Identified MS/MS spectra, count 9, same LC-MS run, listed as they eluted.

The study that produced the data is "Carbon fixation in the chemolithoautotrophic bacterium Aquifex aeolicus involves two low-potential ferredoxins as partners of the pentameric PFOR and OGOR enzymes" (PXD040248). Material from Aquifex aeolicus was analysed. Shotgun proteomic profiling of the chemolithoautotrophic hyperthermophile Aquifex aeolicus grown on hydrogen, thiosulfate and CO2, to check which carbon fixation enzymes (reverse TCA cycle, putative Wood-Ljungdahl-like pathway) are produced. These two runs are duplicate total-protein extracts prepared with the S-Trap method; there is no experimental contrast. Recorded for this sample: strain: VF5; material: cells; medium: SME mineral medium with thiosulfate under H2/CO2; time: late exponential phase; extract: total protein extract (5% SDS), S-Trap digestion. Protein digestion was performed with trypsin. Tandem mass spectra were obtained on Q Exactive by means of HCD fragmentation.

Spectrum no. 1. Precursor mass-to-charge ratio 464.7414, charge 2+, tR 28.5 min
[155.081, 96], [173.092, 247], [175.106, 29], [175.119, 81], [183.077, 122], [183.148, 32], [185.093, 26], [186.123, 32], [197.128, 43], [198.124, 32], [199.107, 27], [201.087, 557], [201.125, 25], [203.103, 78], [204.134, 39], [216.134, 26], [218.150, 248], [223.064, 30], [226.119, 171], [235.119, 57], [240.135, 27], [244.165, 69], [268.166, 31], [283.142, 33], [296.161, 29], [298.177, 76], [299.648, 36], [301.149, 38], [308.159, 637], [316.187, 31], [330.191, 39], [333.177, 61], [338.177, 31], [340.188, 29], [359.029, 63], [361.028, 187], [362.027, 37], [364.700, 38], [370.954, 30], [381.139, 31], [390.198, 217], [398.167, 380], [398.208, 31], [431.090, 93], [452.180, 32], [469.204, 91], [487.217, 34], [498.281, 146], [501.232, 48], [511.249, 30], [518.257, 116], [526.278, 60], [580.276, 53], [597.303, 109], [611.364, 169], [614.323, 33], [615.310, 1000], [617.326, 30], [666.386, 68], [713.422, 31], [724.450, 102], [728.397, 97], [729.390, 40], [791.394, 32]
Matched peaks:
218.150 → y2
333.177 → y3
390.198 → y4
518.257 → y5
615.310 → y6
308.159 → y6++
728.397 → y7
364.700 → y7++
201.087 → b2
201.125 → y2-NH3
501.232 → y5-NH3
299.648 → y6-NH3++
183.077 → b2-H2O
296.161 → b3-H2O
173.092 → a2
198.124 → PQ-CO internal
226.119 → PQ internal
283.142 → PQG internal
398.167 → PQGN(deam) internal
469.204 → PQGN(deam)A internal
Leading candidate: EALPQGN(deam)AK - near certain, 99%
Mods: deamidation on N7
Precursor mass error: +2.2 ppm
Source protein: Large ribosomal subunit protein uL14 (rplN, O67570)
Protein positions: 44-52
Neutral mass: 927.468 Da
Stretches of unproven order: E1-A2, A8-K9

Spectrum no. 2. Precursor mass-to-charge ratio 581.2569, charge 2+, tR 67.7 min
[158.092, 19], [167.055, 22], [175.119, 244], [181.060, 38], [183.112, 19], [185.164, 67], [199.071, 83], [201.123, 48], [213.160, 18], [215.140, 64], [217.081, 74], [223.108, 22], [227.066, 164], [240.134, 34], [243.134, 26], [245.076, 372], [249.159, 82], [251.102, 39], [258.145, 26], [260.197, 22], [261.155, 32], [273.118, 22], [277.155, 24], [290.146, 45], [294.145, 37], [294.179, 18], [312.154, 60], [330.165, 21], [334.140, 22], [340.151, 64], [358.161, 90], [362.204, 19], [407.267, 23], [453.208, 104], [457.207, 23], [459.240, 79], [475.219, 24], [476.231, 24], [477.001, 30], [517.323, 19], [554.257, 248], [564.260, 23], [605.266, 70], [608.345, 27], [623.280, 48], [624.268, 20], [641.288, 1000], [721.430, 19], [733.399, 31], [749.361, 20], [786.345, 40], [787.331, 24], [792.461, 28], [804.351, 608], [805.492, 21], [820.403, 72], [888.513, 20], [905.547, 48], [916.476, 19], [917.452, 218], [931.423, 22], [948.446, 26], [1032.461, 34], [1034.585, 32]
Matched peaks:
175.119 → y1
290.146 → y2
453.208 → y3
554.257 → y4
641.288 → y5
804.351 → y6
1032.461 → y8
245.076 → b2
358.161 → b3
158.092 → y1-NH3
273.118 → y2-NH3
623.280 → y5-H2O
624.268 → y5-NH3
786.345 → y6-H2O
787.331 → y6-NH3
227.066 → b2-H2O
340.151 → b3-H2O
217.081 → a2
330.165 → a3
223.108 → YS-CO internal
249.159 → LY-CO internal
251.102 → YS internal
277.155 → LY internal
Leading candidate: EDLYSTYDR - near certain, 99%
Mods: none
Precursor mass error: +0.6 ppm
Source protein: HIT domain-containing protein (aq_2159, O67912)
Protein positions: 170-178
Neutral mass: 1160.499 Da
Stretches of unproven order: none

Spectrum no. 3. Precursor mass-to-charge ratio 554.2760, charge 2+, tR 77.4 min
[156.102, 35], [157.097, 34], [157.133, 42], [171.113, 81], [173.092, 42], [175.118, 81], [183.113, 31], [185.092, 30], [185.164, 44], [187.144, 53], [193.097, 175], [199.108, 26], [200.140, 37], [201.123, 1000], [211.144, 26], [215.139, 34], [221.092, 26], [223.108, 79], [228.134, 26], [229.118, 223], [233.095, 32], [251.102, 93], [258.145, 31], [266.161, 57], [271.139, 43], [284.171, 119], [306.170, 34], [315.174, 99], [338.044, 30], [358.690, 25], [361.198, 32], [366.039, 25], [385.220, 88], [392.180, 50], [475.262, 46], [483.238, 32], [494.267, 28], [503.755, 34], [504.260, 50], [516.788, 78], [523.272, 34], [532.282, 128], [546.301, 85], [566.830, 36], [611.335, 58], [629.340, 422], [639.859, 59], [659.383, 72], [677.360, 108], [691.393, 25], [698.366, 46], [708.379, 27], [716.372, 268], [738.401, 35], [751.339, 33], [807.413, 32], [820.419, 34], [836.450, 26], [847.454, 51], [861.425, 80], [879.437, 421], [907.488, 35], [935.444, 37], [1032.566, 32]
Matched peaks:
284.171 → y2
385.220 → y3
532.282 → y4
629.340 → y5
315.174 → y5++
716.372 → y6
358.690 → y6++
879.437 → y7
229.118 → b2
392.180 → b3
266.161 → y2-H2O
611.335 → y5-H2O
306.170 → y5-H2O++
698.366 → y6-H2O
861.425 → y7-H2O
201.123 → a2
157.097 → SP-CO internal
185.092 → SP internal
223.108 → YS-CO internal
251.102 → YS internal
483.238 → PFTH internal
Leading candidate: DIYSPFTHK - near certain, 99%
Mods: none
Precursor mass error: -2.0 ppm
Source protein: Glutaredoxin-like protein (gua, O66753)
Protein positions: 63-71
Neutral mass: 1106.537 Da
Stretches of unproven order: D1-I2, H8-K9

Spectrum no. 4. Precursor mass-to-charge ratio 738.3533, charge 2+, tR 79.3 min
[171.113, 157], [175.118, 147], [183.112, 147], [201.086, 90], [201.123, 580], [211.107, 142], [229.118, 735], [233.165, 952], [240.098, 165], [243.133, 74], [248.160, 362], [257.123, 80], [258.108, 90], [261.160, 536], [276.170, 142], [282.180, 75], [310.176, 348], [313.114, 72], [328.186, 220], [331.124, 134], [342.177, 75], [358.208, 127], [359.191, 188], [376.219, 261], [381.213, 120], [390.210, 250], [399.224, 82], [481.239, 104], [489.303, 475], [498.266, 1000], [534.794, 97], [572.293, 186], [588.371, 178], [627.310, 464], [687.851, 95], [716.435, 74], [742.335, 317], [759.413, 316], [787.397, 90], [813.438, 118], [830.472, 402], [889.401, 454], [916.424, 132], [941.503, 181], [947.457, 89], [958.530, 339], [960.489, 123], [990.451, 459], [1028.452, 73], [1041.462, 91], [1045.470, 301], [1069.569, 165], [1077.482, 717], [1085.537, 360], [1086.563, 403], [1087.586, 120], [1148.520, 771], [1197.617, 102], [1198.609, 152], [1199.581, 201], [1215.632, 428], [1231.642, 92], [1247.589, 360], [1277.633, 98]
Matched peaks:
175.118 → y1
498.266 → y4
627.310 → y5
742.335 → y6
889.401 → y7
990.451 → y8
1077.482 → y9
1148.520 → y10
1247.589 → y11
229.118 → b2
328.186 → b3
399.224 → b4
481.239 → y4-NH3
211.107 → b2-H2O
310.176 → b3-H2O
381.213 → b4-H2O
201.123 → a2
171.113 → VA internal
359.191 → VAST internal
Leading candidate: EVVASTFDEPPER - near certain, 99%
Mods: none
Precursor mass error: -1.3 ppm
Source protein: Transcription termination factor Rho (rho, O67031)
Protein positions: 244-256
Neutral mass: 1474.692 Da
Stretches of unproven order: E1-V2, P10-E12

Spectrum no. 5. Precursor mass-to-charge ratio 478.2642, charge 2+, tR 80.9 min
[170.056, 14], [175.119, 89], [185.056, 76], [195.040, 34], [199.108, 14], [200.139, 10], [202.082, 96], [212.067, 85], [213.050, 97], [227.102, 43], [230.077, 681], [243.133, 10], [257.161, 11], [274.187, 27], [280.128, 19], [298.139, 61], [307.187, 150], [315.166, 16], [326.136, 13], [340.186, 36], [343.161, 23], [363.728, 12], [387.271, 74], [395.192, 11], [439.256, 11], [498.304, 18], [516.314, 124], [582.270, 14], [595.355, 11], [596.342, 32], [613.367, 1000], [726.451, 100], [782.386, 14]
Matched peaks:
175.119 → y1
274.187 → y2
387.271 → y3
516.314 → y4
613.367 → y5
307.187 → y5++
726.451 → y6
363.728 → y6++
230.077 → b2
343.161 → b3
257.161 → y2-NH3
498.304 → y4-H2O
595.355 → y5-H2O
596.342 → y5-NH3
212.067 → b2-H2O
213.050 → b2-NH3
326.136 → b3-NH3
202.082 → a2
315.166 → a3
199.108 → PE-CO internal
227.102 → PE internal
243.133 → EI internal
340.186 → LPE internal
439.256 → PEIV internal
Leading candidate: DNLPEIVR - near certain, 99%
Mods: none
Precursor mass error: +0.4 ppm
Source protein: Inorganic pyrophosphatase (ppa, O67501)
Protein positions: 124-131
Neutral mass: 954.514 Da
Stretches of unproven order: D1-N2

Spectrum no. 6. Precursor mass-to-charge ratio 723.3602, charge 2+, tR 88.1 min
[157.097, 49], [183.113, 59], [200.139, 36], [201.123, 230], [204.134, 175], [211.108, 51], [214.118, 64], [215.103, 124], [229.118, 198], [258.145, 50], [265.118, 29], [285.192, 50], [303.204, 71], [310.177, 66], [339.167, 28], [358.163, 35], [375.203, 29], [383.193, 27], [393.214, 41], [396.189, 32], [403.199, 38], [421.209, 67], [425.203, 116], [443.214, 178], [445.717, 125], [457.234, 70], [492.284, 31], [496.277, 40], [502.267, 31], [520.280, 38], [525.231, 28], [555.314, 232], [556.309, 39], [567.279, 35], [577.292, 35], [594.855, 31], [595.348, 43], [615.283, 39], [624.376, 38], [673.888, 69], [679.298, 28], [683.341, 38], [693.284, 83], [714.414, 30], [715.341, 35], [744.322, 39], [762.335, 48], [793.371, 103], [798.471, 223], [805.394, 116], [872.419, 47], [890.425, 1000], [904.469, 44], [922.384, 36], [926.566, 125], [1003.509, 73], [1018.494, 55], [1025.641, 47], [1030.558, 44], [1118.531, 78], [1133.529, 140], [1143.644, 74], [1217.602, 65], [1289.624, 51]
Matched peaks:
577.292 → y5
805.394 → y7
403.199 → y7++
904.469 → y8
1018.494 → y9
1133.529 → y10
567.279 → y10++
1289.624 → y12
157.097 → b2
214.118 → b3
525.231 → b6-NH3
Leading candidate: GVGVDNVDIEEATK - very likely, 90%
Mods: none
Precursor mass error: +0.9 ppm
Source protein: D-3-phosphoglycerate dehydrogenase (serA, O67741)
Protein positions: 73-86
Neutral mass: 1444.706 Da
Stretches of unproven order: G1-V2, D8-I9, E10-K14

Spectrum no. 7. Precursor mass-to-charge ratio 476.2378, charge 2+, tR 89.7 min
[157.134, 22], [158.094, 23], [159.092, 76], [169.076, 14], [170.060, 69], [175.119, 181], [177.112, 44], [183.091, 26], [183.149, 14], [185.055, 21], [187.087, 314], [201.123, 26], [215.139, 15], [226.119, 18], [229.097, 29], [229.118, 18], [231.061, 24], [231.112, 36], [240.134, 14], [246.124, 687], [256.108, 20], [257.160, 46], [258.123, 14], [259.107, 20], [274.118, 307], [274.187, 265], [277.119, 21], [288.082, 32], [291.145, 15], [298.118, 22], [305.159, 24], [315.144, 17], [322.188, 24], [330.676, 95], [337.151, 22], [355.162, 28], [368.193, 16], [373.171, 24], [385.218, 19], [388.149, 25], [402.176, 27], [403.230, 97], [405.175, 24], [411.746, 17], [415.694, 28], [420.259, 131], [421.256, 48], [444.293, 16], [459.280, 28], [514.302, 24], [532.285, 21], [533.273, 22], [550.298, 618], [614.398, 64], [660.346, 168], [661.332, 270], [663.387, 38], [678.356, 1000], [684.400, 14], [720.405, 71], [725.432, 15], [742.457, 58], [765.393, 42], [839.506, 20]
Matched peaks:
175.119 → y1
274.187 → y2
403.230 → y3
550.298 → y4
678.356 → y5
274.118 → b2
402.176 → b3
158.094 → y1-NH3
257.160 → y2-NH3
385.218 → y3-H2O
532.285 → y4-H2O
533.273 → y4-NH3
660.346 → y5-H2O
661.332 → y5-NH3
330.676 → y5-H2O++
256.108 → b2-H2O
246.124 → a2
201.123 → EV-CO internal
229.118 → EV internal
259.107 → FE-H2O internal
277.119 → FE internal
315.144 → WQ internal
405.175 → QFE internal
159.092 → W immonium
Leading candidate: SWQFEVR - near certain, 99%
Mods: none
Precursor mass error: +0.0 ppm
Source protein: Ferredoxin oxidoreductase alpha subunit (forA1, O67254)
Protein positions: 257-263
Neutral mass: 950.461 Da
Stretches of unproven order: S1-W2

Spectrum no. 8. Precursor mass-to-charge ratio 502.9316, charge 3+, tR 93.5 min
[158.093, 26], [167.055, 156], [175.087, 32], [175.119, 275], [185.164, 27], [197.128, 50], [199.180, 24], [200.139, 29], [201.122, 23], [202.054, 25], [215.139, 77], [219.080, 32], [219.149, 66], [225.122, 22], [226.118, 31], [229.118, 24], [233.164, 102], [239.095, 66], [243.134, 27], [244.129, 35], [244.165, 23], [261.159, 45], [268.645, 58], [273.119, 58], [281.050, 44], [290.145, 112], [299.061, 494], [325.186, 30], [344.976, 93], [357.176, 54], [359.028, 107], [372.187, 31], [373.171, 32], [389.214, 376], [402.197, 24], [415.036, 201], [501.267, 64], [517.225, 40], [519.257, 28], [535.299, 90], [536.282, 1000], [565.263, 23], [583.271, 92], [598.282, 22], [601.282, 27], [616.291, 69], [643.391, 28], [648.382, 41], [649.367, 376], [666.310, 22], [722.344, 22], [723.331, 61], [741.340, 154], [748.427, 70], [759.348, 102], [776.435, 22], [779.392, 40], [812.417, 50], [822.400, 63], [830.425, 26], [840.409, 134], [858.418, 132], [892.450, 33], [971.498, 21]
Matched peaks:
175.119 → y1
290.145 → y2
389.214 → y3
536.282 → y4
268.645 → y4++
649.367 → y5
325.186 → y5++
748.427 → y6
243.134 → b2
601.282 → b5
759.348 → b7
858.418 → b8
971.498 → b9
158.093 → y1-NH3
273.119 → y2-NH3
372.187 → y3-NH3
519.257 → y4-NH3
225.122 → b2-H2O
583.271 → b5-H2O
741.340 → b7-H2O
840.409 → b8-H2O
215.139 → a2
830.425 → a8
201.122 → LD-CO internal
229.118 → LD internal
233.164 → IF-CO internal
244.129 → DK internal
261.159 → IF internal
373.171 → DTGV internal
402.197 → KDTG internal
Leading candidate: ELDKDTGVIFVDR - near certain, 99%
Mods: none
Precursor mass error: +0.3 ppm
Source protein: Inorganic pyrophosphatase (ppa, O67501)
Protein positions: 31-43
Neutral mass: 1505.773 Da
Stretches of unproven order: E1-L2, D3-D5, T6-G7

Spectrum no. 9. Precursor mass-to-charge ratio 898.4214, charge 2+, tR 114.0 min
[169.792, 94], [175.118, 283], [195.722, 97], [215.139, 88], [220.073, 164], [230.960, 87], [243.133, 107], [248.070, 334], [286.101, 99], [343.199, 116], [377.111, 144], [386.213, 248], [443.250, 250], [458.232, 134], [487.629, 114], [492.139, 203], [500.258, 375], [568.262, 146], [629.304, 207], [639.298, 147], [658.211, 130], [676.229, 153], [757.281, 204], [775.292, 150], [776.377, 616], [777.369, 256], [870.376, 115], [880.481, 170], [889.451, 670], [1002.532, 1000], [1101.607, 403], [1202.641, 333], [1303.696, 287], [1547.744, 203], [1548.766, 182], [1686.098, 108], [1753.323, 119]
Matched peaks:
175.118 → y1
386.213 → y3
500.258 → y4
629.304 → y5
776.377 → y6
889.451 → y7
1002.532 → y8
1101.607 → y9
1202.641 → y10
1303.696 → y11
1547.744 → y13
248.070 → b2
377.111 → b3
492.139 → b4
676.229 → b6-H2O
775.292 → b7-H2O
220.073 → a2
Leading candidate: SC(cam)EDTTVILFENPNR picked at isotope +1 - near certain, 99%
Mods: carbamidomethylation on C2
Source protein: Ribosomal RNA small subunit methyltransferase I (rsmI, O67195)
Protein positions: 149-163
Neutral mass: 1794.828 Da (M+1 peak)
Stretches of unproven order: S1-C2, P13-N14